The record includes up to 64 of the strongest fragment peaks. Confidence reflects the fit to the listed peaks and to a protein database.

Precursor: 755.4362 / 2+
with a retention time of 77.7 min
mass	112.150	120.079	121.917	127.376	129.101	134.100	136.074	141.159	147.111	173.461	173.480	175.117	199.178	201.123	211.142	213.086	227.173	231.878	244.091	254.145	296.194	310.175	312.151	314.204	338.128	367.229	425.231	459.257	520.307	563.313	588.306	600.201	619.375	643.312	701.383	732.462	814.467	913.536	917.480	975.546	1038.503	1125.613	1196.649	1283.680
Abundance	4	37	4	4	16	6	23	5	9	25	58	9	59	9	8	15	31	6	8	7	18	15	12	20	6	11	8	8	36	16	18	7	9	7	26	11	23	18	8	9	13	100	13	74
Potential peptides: {"IISAPDVIIEGGGLR": "99%"}
Chemical formula: C67H116N18O21
Calculated mass: 1508.8562 Da
Bonds covered: 8 of 14
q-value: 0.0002
Protein's organism: Labeo rohita
Measured neutral mass: 1508.858 Da
Residues whose order the peaks leave open: P5-D6, E10-L14
Assignments: 1125.613 [y11] | 1283.680 [y13] | 199.178 [a2] | 227.173 [b2] | 701.383 [y7] | 814.467 [y8] | 314.204 [b3] | 296.194 [b3-H2O] | 913.536 [y9] | 588.306 [y6] | 563.313 [y11²⁺] | 213.086 [int PD] | 1196.649 [y12] | 312.151 [int PDV] | 367.229 [b4-H2O] | 201.123 [int IS] | 175.117 [y1] | 244.091 [int EGG] | 425.231 [int PDVI]

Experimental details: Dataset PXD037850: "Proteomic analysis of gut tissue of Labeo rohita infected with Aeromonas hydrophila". Taxon: Labeo rohita. The sample: material: intestine tissue; treatment: vehicle (PBS injection); time: 48 hours post infection. Peptides were generated by digestion with trypsin. Run on Orbitrap Fusion, fragmented with HCD.